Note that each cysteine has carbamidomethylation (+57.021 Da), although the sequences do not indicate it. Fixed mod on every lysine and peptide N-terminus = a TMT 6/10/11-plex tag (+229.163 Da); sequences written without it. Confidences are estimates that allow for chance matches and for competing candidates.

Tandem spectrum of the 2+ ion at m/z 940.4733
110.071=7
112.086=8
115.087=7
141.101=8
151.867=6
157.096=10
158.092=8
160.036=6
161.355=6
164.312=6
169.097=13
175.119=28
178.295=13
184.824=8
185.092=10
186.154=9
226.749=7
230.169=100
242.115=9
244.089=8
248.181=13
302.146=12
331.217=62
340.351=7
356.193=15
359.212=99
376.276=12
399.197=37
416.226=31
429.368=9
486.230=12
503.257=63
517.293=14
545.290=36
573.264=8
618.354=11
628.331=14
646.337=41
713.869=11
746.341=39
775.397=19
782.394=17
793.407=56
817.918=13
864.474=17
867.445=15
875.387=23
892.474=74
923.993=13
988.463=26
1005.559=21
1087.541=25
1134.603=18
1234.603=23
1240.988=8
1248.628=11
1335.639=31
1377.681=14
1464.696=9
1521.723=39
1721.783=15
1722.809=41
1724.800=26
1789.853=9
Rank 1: EWTFVIENESPSGR
Estimated confidence: very high, 99%
Mods: only the fixed ones
Formula: C81[13C]4H127N20[15N]O27
Monoisotopic mass: 1878.9315 Da
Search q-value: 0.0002
Residues whose order the peaks leave open: N8-E9, P11-G13
Fragment annotation:
175.119	y_1
416.226	y_4
503.257	y_5
746.341	y_7
875.387	y_8
988.463	y_9
1087.541	y_10
1234.603	y_11
1335.639	y_12
1521.723	y_13
359.212	b_1
545.290	b_2
646.337	b_3
793.407	b_4
892.474	b_5
1005.559	b_6
1134.603	b_7
1377.681	b_9
158.092	y_1-NH3
302.146	y_3-NH3
399.197	y_4-NH3
486.230	y_5-NH3
628.331	b_3-H2O
775.397	b_4-H2O
331.217	a_1
517.293	a_2
864.474	a_5
157.096	internal-SP-CO
185.092	internal-SP
242.115	internal-PSG
112.086	imm. R-NH3
230.169	intact tag

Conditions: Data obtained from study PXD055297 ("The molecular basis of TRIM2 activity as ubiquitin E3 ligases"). Species listed for the study: Homo sapiens and Mus musculus. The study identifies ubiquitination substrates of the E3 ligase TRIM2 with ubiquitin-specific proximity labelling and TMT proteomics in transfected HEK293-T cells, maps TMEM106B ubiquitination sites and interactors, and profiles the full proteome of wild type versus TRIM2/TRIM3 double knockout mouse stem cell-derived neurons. The sample: method: TMT isobaric labelling, high pH reversed-phase fractionation, nanoLC-MS/MS DDA; fraction: fraction 10. Proteolysis was carried out with trypsin. Fragment ions were generated by HCD.